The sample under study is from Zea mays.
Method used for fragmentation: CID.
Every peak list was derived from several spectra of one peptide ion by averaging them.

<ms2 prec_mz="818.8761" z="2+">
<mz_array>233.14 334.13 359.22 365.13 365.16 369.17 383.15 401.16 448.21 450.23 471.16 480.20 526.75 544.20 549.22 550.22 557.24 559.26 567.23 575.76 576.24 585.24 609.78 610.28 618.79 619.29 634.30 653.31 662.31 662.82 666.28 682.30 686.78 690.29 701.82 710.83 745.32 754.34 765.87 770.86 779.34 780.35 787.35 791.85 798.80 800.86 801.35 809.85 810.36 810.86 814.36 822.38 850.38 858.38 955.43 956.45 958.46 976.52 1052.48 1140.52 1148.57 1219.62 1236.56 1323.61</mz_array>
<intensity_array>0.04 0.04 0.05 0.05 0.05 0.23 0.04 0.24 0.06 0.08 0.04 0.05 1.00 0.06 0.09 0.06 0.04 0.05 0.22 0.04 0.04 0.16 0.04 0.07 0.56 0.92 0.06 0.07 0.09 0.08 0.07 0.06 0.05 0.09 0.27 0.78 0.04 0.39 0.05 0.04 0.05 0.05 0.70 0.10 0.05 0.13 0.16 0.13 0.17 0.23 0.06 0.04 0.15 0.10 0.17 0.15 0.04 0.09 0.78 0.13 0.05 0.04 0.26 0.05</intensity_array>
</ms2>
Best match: (ac)-SSPSPSPPAPAEEEGR [0.99]
Elemental formula: C68H105N19O28
Matched intensity: 71%
Peak assignments:
y6: 690.29
y7: 787.35
y8: 858.38
y9: 955.43
y10: 1052.48
y10^2+: 526.75
y12: 1236.56
y12^2+: 618.79
y13: 1323.61
y13^2+: 662.31
y14^2+: 710.83
y15^2+: 754.34
b4: 401.16
b6: 585.24
b8: 779.34
b9: 850.38
y12-H2O^2+: 609.78
y12-NH3^2+: 610.28
y14-H2O^2+: 701.82
b4-H2O: 383.15
b5-H2O: 480.20
b6-H2O: 567.23
a9: 822.38
precursor-H2O^2+: 809.85
internal SPSP: 369.17
internal PSPPA: 450.23
y13^2+ isotope: 662.82
precursor-H2O^2+ isotope: 810.36
precursor-H2O^2+ 2nd isotope: 810.86
y9 isotope: 956.45